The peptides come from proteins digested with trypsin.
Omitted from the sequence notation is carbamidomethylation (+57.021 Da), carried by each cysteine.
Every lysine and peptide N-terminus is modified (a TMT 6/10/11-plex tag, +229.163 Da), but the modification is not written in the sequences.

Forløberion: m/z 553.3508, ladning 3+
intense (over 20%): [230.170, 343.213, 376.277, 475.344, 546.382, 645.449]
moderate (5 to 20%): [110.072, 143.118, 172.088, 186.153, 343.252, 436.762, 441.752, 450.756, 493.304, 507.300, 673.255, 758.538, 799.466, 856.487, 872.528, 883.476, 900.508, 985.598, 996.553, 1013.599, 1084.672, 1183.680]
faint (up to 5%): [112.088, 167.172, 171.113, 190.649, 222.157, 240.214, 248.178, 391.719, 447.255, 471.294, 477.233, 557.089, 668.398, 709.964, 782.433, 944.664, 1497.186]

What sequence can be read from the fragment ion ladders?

For precursor m/z 553.3508 and charge 3+: neutral mass 1657.031 Da.

y ladder, read from the C-terminal end, beginning with water plus a proton (19.018):
y1 376.277: +357.259 = K(+229.16)
y2 475.344: +99.067 = V
y3 546.382: +71.038 = A
y4 645.449: +99.067 = V
y5 758.538: +113.089 = L/I
Remaining mass between the last y ion and MH+: 899.50 = a gap that this step does not resolve

The b ladder begins at 1.007 (a proton) and is read from the N-terminus:
b1 343.252: +342.245 = L/I with the terminal +229.16
b 799.466: +456.214 = a gap that this step does not resolve
b 900.508: +101.042 = T
b 1013.599: +113.091 = L/I

Result: L[gap 456.214]TLVAVK, incomplete where a mass is shown. Leu and Ile weigh the same, so both are written L.

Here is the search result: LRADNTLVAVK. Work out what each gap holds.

456.214 Da is RADN, whose residues add up to 456.208.
The whole peptide comes to 1657.029 Da, against 1657.031 measured.

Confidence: 99%
Ions assigned: {"112.09": "imm R-NH3", "143.12": "int VA-CO", "171.11": "int VA", "230.17": "cleaved tag", "343.21": "b(4)++", "343.25": "b(1)", "376.28": "y(1)", "391.72": "b(5)-NH3++", "441.75": "b(6)-H2O++", "450.76": "b(6)++", "475.34": "y(2)", "507.30": "b(7)++", "546.38": "y(3)", "645.45": "y(4)", "668.40": "b(4)-NH3", "758.54": "y(5)", "782.43": "b(5)-NH3", "799.47": "b(5)", "883.48": "b(6)-NH3", "900.51": "b(6)", "985.60": "a(7)", "996.55": "b(7)-NH3", "1013.60": "b(7)", "1183.68": "b(9)"}